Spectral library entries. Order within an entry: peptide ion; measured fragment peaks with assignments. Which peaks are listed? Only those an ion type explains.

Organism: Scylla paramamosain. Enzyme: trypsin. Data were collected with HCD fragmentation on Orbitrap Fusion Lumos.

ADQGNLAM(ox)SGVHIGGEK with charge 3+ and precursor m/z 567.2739
101.071	393	imm Q
110.071	765	imm H
129.102	349	y1-H2O
130.086	170	y1-NH3
147.113	271	y1
159.076	975	a2
172.072	336	internal GN
186.087	120	internal QG
187.071	366	b2
200.139	207	internal NL-CO
216.098	687	internal DQ-CO
228.134	138	internal NL
244.093	238	internal DQ
285.156	240	internal GNL
320.674	176	y6²⁺
381.188	157	internal SGVH
390.198	706	y4
442.235	178	y9²⁺
503.282	538	y5
515.752	247	y10²⁺
519.272	236	y11-CH4SO²⁺
551.270	245	y11²⁺
640.341	683	y6
739.408	150	y7
796.430	462	y8
865.452	138	y9-H2O
883.462	999	y9
966.500	455	y10-CH4SO
1030.497	338	y10
1037.537	424	y11-CH4SO
1101.535	328	y11
Posterior probability: 99%